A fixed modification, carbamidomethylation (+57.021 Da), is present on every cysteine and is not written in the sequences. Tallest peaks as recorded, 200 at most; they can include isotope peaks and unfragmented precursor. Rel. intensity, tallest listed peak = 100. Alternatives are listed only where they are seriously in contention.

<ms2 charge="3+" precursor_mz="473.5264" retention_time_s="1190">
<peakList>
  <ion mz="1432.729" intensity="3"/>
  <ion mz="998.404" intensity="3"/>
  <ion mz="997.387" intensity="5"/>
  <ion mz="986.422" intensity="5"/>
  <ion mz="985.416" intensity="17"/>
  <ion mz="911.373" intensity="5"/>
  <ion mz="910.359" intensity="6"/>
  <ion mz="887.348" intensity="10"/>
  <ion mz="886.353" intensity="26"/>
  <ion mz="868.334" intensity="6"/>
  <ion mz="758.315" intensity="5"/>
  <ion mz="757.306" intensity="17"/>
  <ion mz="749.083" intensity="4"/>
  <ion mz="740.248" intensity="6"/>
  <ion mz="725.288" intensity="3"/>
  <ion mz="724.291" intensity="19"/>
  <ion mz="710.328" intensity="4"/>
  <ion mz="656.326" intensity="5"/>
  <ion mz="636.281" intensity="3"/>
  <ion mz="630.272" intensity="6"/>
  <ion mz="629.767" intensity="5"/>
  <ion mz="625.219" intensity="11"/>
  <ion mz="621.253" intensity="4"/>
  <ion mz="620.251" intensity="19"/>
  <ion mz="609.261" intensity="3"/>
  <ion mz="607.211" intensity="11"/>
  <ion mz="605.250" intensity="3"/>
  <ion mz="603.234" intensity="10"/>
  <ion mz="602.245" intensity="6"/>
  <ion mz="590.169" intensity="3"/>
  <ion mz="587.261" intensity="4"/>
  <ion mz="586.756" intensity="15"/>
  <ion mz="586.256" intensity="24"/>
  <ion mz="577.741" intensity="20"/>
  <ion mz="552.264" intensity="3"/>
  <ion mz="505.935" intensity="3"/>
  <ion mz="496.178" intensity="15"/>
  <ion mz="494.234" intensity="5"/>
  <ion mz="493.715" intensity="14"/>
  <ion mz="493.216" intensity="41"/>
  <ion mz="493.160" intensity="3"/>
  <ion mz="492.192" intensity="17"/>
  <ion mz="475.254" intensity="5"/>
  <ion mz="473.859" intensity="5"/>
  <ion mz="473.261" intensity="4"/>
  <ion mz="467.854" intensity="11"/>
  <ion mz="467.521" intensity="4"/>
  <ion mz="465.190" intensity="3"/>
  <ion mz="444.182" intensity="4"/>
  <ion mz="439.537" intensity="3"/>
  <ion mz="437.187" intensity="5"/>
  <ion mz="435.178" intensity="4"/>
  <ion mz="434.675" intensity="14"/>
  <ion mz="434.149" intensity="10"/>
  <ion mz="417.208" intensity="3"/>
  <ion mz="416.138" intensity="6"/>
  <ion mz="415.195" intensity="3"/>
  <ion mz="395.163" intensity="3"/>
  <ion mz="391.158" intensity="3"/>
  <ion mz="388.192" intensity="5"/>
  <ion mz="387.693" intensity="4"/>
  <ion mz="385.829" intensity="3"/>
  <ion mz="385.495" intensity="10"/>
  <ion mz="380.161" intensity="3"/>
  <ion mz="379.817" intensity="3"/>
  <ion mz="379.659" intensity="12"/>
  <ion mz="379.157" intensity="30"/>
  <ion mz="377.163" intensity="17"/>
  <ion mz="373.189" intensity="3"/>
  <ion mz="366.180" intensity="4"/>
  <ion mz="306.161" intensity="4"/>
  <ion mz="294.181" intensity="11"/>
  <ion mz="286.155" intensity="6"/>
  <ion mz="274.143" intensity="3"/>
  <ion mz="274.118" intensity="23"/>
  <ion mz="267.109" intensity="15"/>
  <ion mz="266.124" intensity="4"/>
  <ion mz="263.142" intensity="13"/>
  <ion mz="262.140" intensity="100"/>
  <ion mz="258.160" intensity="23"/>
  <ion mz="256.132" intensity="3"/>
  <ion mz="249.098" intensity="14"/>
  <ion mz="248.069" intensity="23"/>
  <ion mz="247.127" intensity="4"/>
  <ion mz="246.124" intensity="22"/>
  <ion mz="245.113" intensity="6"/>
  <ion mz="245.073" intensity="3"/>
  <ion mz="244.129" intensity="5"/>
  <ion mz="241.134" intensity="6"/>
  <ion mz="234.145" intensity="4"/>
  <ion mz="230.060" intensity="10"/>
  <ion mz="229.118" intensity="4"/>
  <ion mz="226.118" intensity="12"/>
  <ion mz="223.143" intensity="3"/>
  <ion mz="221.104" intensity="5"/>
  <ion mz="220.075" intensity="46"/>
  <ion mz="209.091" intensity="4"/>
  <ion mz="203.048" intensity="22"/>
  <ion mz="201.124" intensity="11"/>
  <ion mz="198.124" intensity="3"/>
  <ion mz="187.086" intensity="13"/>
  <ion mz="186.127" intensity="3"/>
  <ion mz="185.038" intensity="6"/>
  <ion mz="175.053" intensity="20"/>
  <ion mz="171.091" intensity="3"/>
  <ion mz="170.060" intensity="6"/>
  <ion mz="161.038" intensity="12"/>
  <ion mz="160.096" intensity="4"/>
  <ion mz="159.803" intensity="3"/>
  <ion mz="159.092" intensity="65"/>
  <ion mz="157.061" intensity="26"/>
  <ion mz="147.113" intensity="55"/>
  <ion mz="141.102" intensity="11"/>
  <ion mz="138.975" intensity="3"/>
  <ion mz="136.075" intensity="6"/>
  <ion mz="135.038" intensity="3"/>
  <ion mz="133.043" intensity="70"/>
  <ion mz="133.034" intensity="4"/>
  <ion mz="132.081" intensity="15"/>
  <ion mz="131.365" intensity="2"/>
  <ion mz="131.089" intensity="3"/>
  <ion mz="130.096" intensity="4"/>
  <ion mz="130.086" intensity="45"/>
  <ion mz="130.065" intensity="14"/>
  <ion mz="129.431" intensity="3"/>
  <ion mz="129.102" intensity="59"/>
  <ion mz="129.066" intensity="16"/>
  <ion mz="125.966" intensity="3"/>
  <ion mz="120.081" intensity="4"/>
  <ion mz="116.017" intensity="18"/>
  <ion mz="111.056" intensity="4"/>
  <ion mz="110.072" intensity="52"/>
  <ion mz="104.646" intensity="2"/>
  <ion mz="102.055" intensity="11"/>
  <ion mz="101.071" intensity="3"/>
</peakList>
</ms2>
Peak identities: 101.07 [imm Q], 102.06 [imm E], 110.07 [imm H], 129.10 [y1-H2O+], 130.09 [y1-NH3+], 131.09 [y1-NH3+ isotope], 133.04 [a1+], 147.11 [y1+], 159.09 [imm W], 160.10 [imm W isotope], 201.12 [VE-CO internal], 220.08 [a2+], 229.12 [VE internal], 230.06 [b2-H2O+], 244.13 [y2-H2O+], 245.11 [y2-NH3+], 246.12 [SW-CO internal], 247.13 [SW-CO internal isotope], 248.07 [b2+], 249.10 [EH-H2O internal], 258.16 [WV-CO internal], 262.14 [y2+], 263.14 [y2+ isotope], 266.12 [HQ internal], 267.11 [EH internal], 274.12 [SW internal], 286.16 [WV internal], 373.19 [SWV internal], 377.16 [y3+], 379.16 [y6++], 379.66 [y6++ isotope], 380.16 [y6++ 2nd isotope], 391.16 [b6-H2O++], 395.16 [EHQ internal], 415.20 [WVE internal], 416.14 [b3-H2O+], 434.15 [b3+], 434.68 [y7-H2O++], 435.18 [y7-H2O++ isotope], 467.52 [precursor-H2O+++], 467.85 [precursor-NH3+++], 492.19 [y4+], 493.22 [y8++], 493.72 [y8++ isotope], 494.23 [VEHQ internal], 496.18 [HQDD internal], 577.74 [y9-NH3++], 586.26 [y9++], 586.76 [y9++ isotope], 587.26 [y9++ 2nd isotope], 602.25 [y5-H2O+], 603.23 [y5-NH3+], 620.25 [y5+], 621.25 [y5+ isotope], 629.77 [y10++], 630.27 [y10++ isotope], 757.31 [y6+], 758.32 [y6+ isotope], 868.33 [y7-H2O+], 886.35 [y7+], 910.36 [b7-NH3+], 985.42 [y8+], 986.42 [y8+ isotope]
First choice: CSWVEHQDDDK (0.99)
PTMs: only the fixed ones
Elemental formula: C58H83N17O23S
Bond coverage: 10 of 10
Protein: Signal transducer and activator of transcription 2 (STAT2, P52630)
Species: Homo sapiens

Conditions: The sample comes from Homo sapiens. Recorded for this sample: material: peripheral blood mononuclear cell nuclear extract; treatment: none (nuclear proteome); extract: nuclear extract, FASP digest; method: label-free, SAX fractionation; fraction: SAX pH 4. Fragmentation was carried out by HCD.